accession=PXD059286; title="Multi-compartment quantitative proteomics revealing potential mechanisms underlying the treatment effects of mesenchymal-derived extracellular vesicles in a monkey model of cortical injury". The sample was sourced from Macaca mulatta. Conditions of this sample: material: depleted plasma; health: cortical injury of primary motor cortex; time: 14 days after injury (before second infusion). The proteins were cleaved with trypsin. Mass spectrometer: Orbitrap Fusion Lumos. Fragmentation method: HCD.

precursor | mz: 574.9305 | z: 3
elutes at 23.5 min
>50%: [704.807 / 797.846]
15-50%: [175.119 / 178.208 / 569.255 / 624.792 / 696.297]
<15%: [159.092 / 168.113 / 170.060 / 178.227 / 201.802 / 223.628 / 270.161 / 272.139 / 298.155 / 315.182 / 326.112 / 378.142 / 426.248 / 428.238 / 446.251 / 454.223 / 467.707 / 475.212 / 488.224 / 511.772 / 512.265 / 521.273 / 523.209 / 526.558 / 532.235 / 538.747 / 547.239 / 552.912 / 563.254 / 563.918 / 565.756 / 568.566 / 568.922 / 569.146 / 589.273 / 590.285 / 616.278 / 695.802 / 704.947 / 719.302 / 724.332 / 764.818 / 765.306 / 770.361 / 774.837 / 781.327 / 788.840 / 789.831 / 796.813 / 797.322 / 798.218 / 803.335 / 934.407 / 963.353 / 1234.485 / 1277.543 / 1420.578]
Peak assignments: 704.807 y11²⁺, 797.846 y12²⁺, 569.255 precursor-NH3³⁺, 175.119 y1, 624.792 y10²⁺, 696.297 y11-NH3²⁺, 788.840 y12-H2O²⁺, 298.155 b2-NH3, 159.092 imm W, 774.837 b12²⁺, 223.628 y3²⁺, 568.922 precursor-H2O³⁺, 695.802 y11-H2O²⁺, 589.273 y9²⁺, 315.182 b2, 538.747 y8²⁺, 446.251 y3, 488.224 y7²⁺, 532.235 y12³⁺, 428.238 y3-H2O, 724.332 y5, 1277.543 b10, 475.212 b3, 616.278 y10-NH3²⁺, 272.139 y2-H2O
Match: KWC[Carbamidomethyl]ATTHNYDRDR - 99%
Calculated monoisotopic mass: 1721.7692 Da
Precursor mass error: +0.3 ppm
Intensity explained: 68%
Bond coverage: 9 of 12
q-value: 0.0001
Residues the ladder does not order: H7-N8, Y9-D10, R11-D12